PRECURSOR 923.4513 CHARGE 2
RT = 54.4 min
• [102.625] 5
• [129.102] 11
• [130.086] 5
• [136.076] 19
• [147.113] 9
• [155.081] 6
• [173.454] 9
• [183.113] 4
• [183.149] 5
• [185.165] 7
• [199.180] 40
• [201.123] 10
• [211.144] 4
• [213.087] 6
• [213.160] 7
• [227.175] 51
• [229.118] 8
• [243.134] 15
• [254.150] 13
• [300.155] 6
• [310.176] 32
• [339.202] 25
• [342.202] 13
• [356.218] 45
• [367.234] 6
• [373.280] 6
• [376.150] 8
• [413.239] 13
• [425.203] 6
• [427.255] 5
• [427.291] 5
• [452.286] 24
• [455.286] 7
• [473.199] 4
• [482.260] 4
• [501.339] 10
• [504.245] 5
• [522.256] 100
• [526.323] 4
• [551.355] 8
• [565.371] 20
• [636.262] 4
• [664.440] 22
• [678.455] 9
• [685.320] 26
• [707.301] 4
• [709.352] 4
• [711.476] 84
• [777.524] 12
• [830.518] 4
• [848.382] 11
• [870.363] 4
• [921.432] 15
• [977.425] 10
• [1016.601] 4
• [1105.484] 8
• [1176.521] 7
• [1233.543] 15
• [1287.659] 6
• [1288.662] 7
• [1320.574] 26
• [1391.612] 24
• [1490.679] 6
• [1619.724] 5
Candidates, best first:
- ILEVASGAQEYYPDYK (99%)
Chemical formula: C85H124N18O28
Calculated mass: 1844.8832 Da
Precursor mass error: +2.6 ppm
Matched intensity: 61%
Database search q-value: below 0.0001
Species: Sulfurospirillum multivorans
Measured neutral mass: 1844.888 Da
Order not fixed by the main ion series: none
Peak assignments:
147.113: y1
310.176: y2
425.203: y3
522.256: y4
685.320: y5
848.382: y6
977.425: y7
1105.484: y8
1176.521: y9
1233.543: y10
1320.574: y11
1391.612: y12
1490.679: y13
1619.724: y14
227.175: b2
356.218: b3
455.286: b4
526.323: b5
129.102: y1-H2O
130.086: y1-NH3
504.245: y4-H2O
199.180: a2
427.291: a4
201.123: int(EV-CO)
213.087: int(PD)
229.118: int(EV)
243.134: int(LE)
300.155: int(EVA)
342.202: int(LEV)
376.150: int(YPD)
413.239: int(LEVA)
136.076: Imm-Y

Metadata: Organisms in this study: Sulfurospirillum multivorans and Sulfurospirillum cavolei NBRC 109482. Proteomics of Sulfurospirillum multivorans and Sulfurospirillum cavolei to study fermentative hydrogen production. Cells were grown on pyruvate alone (fermentation) or pyruvate with fumarate as electron acceptor (respiration), and their proteomes were compared to identify the hydrogenase and enzymes involved in fermentation. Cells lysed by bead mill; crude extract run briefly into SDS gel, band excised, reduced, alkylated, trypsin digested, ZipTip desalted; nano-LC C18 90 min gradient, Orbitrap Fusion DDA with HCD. Experimental condition: material: cells; extract: crude extract, short SDS gel cleanup. The peptides result from digestion with trypsin. Note that the data were acquired on Orbitrap Fusion with HCD fragmentation.